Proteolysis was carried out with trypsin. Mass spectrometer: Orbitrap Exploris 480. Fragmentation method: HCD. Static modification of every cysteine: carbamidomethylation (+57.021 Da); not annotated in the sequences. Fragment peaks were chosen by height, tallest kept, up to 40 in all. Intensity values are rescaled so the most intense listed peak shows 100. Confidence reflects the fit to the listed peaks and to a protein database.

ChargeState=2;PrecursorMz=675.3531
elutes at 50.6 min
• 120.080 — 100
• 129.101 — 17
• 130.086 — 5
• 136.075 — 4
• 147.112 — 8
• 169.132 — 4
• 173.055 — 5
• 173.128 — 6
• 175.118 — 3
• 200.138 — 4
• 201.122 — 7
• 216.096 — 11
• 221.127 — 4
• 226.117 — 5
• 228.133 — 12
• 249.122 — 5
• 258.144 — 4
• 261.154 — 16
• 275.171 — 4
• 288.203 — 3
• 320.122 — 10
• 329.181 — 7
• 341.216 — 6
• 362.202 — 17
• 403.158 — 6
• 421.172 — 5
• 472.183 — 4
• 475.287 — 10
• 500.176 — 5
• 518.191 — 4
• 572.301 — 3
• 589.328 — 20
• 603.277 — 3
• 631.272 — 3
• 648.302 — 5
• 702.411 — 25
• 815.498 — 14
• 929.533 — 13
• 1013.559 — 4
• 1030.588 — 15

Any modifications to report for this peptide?
Yes. To report: deamidation on N1.

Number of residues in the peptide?
It has 12 residues.

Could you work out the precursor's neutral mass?
1348.692 Da = 2 × (m/z − 1.00728).

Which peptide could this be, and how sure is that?
N[Deamidated]GFTNLLNLTNK, very high

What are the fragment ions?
{"imm. F": 120.080, "y6": 702.411, "y5": 589.328, "y1-H2O": 129.101, "y3": 362.202, "y2": 261.154, "y9": 1030.588, "y7": 815.498, "y8": 929.533, "internal NL": 228.133, "internal TN": 216.096, "y4": 475.287, "b3": 320.122, "y1": 147.112, "internal TNL": 329.181, "b4-H2O": 403.158, "internal NLL": 341.216, "b6": 648.302, "y1-NH3": 130.086, "b4": 421.172, "b2": 173.055, "internal FT": 249.122, "internal NL-CO": 200.138, "y9-NH3": 1013.559, "b5-NH3": 518.191, "internal FT-CO": 221.127, "y5-NH3": 572.301, "b6-NH3": 631.272}

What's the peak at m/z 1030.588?
The signal at m/z 1030.588 is annotated y9: the last 9 residues (TNLLNLTNK), charge 1+.